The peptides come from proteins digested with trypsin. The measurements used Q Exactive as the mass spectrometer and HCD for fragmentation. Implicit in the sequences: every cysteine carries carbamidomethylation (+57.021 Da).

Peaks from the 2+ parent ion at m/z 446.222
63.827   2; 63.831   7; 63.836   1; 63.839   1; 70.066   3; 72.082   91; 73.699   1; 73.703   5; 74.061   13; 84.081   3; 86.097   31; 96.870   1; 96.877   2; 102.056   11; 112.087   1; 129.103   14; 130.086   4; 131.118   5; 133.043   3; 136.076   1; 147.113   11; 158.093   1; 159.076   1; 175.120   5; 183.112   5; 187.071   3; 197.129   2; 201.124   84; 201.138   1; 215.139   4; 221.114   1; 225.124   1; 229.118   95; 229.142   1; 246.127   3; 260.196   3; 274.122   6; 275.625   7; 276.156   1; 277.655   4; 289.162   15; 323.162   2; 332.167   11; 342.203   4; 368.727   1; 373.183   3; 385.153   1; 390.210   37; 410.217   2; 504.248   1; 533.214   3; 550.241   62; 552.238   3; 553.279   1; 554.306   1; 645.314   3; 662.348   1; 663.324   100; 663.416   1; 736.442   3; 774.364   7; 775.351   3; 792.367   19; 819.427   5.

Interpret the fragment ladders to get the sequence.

Precursor neutral mass is 890.429 Da (m/z 446.222, charge state 2+).

We read the y series from the C-terminus, starting from water plus a proton (19.018):
y1 175.120: +156.102 = R
y? 289.162: +114.042 = tentatively N, or G + G
y? 390.210: +101.048 = T
y? 550.241: +160.031 = C(+57.02)
y? 663.324: +113.083 = L/I
y? 792.367: +129.043 = E
The whole peptide (MH+) lies 99.07 above the last y ion, matching V

b ladder as read from the N-terminus, with a proton (1.007) as the base:
b2 229.118: +228.111 = tentatively D + L/I, or E + V, or M + P, order unknown
b3 342.203: +113.085 = L/I

From these steps alone: VELCT(114.042 Da)R. I and L are not distinguished.

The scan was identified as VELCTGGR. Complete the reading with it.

114.042 Da is GG, whose residues add up to 114.043.
Total: 890.428 Da calculated, 890.429 Da from the precursor.

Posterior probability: 0.99
Ions assigned:
m/z 175.12: y1 +R
m/z 289.16: y3 +GG
m/z 390.21: y4 +T
m/z 550.24: y5 +C
m/z 275.63: y5++
m/z 663.32: y6 +L
m/z 332.17: y6++
m/z 792.37: y7 +E
m/z 229.12: b2 +VE
m/z 342.20: b3 +L
m/z 158.09: y1-NH3
m/z 373.18: y4-NH3
m/z 533.21: y5-NH3
m/z 645.31: y6-H2O
m/z 323.16: y6-H2O++
m/z 774.36: y7-H2O
m/z 201.12: a2
m/z 159.08: TG internal
m/z 246.13: LC-CO internal
m/z 274.12: LC internal
m/z 72.08: immonium V
m/z 74.06: immonium T
m/z 86.10: immonium L/I
m/z 102.06: immonium E
m/z 112.09: immonium R-NH3
m/z 133.04: immonium C(cam)